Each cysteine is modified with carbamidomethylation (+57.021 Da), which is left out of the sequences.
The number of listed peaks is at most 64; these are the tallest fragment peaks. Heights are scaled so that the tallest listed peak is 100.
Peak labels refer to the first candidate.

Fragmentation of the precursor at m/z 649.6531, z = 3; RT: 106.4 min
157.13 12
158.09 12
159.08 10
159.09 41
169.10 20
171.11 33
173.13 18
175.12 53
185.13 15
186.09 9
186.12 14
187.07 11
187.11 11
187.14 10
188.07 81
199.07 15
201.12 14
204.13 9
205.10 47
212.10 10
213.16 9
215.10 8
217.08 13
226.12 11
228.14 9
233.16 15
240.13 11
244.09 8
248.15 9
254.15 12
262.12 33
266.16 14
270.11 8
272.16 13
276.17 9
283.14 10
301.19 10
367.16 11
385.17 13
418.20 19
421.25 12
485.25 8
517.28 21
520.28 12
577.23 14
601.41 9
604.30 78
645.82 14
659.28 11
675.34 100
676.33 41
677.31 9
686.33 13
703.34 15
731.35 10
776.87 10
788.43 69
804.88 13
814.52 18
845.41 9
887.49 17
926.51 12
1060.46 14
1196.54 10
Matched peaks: 675.34 is y6 | 604.30 is y5 | 788.43 is y7 | 175.12 is y1 | 517.28 is y4 | 418.20 is y3 | 887.49 is y8 | 1060.46 is b10 | 272.16 is int(LAS) | 385.17 is int(PASE) | 254.15 is int(LAS-H2O) | 158.09 is y1-NH3 | 187.11 is a2 | 240.13 is int(APA) | 659.28 is b6-NH3 | 283.14 is int(NAP) | 215.10 is b2
Candidate peptides:
1. VDFENAPASEVLASVQDR | 90%
Mods: none; Error: -0.3 ppm; Matched intensity: 38%; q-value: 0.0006; Source protein: Fused heptose 7-phosphate kinase heptose 1-phosphate adenyltransferase (rfaE, Q1LQG3); Neutral mass: 1945.937 Da

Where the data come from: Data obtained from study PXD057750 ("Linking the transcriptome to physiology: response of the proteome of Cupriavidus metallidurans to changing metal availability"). Sample source (organism): Cupriavidus metallidurans CH34. The sample: medium: Tris-buffered mineral salt medium with sodium gluconate. Digestion: trypsin. Instrument = Orbitrap Exploris 480; fragmentation = HCD.